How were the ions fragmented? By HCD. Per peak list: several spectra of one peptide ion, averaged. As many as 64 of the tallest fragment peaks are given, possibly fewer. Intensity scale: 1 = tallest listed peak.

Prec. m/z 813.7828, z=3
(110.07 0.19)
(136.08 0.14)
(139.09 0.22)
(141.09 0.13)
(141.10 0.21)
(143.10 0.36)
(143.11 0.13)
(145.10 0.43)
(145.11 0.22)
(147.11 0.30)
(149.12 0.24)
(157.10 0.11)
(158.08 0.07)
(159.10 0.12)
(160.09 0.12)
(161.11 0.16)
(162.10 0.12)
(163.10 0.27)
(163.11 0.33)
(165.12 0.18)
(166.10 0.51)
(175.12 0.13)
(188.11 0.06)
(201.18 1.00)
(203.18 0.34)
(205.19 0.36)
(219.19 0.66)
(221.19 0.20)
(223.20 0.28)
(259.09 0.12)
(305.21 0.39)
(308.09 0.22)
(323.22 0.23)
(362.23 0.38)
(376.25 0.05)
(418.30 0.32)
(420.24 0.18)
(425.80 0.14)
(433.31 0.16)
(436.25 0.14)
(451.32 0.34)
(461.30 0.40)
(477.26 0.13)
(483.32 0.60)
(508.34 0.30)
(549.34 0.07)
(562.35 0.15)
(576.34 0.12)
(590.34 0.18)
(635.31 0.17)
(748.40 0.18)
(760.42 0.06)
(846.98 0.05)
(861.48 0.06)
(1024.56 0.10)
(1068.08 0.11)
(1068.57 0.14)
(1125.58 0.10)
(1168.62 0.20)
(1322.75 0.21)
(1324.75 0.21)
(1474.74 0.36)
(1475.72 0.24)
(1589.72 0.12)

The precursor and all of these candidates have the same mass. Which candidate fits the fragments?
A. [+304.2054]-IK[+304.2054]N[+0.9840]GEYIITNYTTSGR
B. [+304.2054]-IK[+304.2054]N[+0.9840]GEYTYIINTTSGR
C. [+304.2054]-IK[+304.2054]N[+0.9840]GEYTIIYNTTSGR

Option B. b and y ions with a match: 10 for A, 14 for B and 12 for C.

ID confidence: 0.99
Peak assignments:
b3(2+): 483.32
cleaved tag: 305.21
y13: 1474.74
b1: 418.30
y13+i: 1475.72
y4: 420.24
y7: 748.40
y6: 635.31
imm Y: 136.08
b2(2+): 425.80
y1: 175.12
y14: 1589.72
b5(2+): 576.34
y3(2+): 160.09
y9: 1024.56
y10: 1125.58
y8: 861.48